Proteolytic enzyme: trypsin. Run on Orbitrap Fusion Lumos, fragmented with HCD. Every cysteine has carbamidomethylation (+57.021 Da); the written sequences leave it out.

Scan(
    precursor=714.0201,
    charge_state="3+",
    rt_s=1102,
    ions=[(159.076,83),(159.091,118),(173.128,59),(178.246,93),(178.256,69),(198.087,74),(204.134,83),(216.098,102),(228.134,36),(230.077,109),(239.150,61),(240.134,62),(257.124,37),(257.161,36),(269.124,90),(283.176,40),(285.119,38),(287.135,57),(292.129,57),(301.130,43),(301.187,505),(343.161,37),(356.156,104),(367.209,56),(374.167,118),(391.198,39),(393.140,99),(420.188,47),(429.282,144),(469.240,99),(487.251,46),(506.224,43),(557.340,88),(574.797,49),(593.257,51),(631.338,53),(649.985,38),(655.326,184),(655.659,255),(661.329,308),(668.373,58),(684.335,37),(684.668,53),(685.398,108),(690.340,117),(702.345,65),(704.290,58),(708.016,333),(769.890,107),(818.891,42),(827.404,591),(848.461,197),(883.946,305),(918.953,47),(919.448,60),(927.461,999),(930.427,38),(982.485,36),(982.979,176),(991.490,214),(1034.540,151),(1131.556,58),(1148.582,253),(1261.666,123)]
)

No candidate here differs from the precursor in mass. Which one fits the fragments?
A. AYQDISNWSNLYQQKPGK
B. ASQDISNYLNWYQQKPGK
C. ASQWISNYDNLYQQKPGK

ASQDISNYLNWYQQKPGK, labeled B. Matched b and y fragment ions: 6 for A, 16 for B and 10 for C.

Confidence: 0.99
Explained peaks:
| m/z | ion |
|---|---|
| 204.134 | y2 |
| 301.187 | y3 |
| 429.282 | y4 |
| 557.340 | y5 |
| 685.398 | y6 |
| 848.461 | y7 |
| 1034.540 | y8 |
| 1148.582 | y9 |
| 574.797 | y9++ |
| 1261.666 | y10 |
| 631.338 | y10++ |
| 769.890 | y12++ |
| 927.461 | y15++ |
| 991.490 | y16++ |
| 661.329 | y16+++ |
| 690.340 | y17+++ |
| 159.076 | b2 |
| 287.135 | b3 |
| 283.176 | y3-H2O |
| 668.373 | y6-NH3 |
| 1131.556 | y9-NH3 |
| 918.953 | y15-NH3++ |
| 982.485 | y16-H2O++ |
| 982.979 | y16-NH3++ |
| 269.124 | b3-H2O |
| 708.016 | parent-H2O+++ |
| 198.087 | int. SQ-H2O |
| 216.098 | int. SQ |
| 228.134 | int. LN |
| 257.124 | int. QQ |
| 257.161 | int. QK |
| 292.129 | int. YQ |
| 301.130 | int. NW |
| 391.198 | int. NYL |
| 420.188 | int. YQQ |
| 159.091 | imm. W |
| 919.448 | y15-NH3++ M+1 |